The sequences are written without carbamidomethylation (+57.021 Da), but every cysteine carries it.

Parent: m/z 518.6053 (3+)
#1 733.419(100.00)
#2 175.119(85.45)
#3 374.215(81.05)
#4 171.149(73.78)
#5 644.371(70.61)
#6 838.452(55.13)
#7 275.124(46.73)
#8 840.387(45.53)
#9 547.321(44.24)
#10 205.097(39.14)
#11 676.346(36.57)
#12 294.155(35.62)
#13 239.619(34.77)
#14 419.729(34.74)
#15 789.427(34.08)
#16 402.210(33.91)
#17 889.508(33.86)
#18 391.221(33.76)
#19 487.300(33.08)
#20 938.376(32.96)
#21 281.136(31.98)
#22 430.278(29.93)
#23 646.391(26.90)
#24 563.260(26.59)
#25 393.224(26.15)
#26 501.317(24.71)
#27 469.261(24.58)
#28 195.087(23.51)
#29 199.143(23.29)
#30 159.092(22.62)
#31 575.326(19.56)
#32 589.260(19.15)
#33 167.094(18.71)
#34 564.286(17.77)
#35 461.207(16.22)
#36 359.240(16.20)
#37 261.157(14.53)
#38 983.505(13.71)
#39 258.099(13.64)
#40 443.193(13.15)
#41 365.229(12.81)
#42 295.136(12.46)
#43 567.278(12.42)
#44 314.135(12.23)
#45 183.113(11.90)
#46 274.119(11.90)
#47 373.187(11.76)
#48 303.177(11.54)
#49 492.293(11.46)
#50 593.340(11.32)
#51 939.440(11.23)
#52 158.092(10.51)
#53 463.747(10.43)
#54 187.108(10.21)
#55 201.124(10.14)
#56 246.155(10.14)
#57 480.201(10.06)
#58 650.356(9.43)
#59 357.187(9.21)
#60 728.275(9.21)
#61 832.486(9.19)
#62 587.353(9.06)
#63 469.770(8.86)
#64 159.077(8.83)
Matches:
- GVHVVTVN(-17.03)DYLAQR (moderate, 70%)
Annotated peaks: y1 at 175.119, y2 at 303.177, y3 at 374.215, y4 at 487.300, y5 at 650.356, b3 at 294.155, b4 at 393.224, b5 at 492.293, b6 at 593.340, b8 at 789.427, y1-NH3 at 158.092, y3-NH3 at 357.187, b6-H2O at 575.326, a4 at 365.229

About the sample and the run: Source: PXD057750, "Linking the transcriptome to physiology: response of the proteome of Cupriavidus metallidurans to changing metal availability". Sample source (organism): Cupriavidus metallidurans CH34. Experimental condition: medium: Tris-buffered mineral salt medium with sodium gluconate. Enzyme: trypsin. MS instrument: Orbitrap Exploris 480 | fragmentation: HCD.